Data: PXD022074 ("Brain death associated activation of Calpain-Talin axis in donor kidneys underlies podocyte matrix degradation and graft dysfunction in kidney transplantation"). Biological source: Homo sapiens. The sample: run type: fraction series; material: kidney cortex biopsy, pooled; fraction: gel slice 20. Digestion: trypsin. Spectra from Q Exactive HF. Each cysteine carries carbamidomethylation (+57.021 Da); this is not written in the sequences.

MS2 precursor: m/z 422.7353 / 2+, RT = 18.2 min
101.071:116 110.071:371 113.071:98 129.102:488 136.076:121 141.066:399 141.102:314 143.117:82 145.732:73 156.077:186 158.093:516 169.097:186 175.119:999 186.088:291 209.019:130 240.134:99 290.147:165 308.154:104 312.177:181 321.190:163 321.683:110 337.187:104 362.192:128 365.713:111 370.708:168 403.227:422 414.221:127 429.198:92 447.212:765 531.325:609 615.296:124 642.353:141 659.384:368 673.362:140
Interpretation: NAQKIDR - near certain, 99%
Formula: C34H61N13O12; Theoretical neutral mass: 843.4563 Da; Error: -0.3 ppm; Intensity explained: 49%; Backbone bonds with an ion: 6 of 6; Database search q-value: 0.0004; Protein match: Carboxymethylenebutenolidase homolog (CMBL, Q96DG6); Organism: Homo sapiens; Measured neutral mass: 843.456 Da; Order not fixed by the main ion series: none
Ion assignments: 101.071 [imm(Q)]; 158.093 [a2]; 175.119 [y1]; 186.088 [b2]; 290.147 [y2]; 321.190 [y5-H2O^2+]; 321.683 [y5-NH3^2+]; 365.713 [y6^2+]; 403.227 [y3]; 414.221 [parent-NH3^2+]; 531.325 [y4]; 642.353 [y5-NH3]; 659.384 [y5]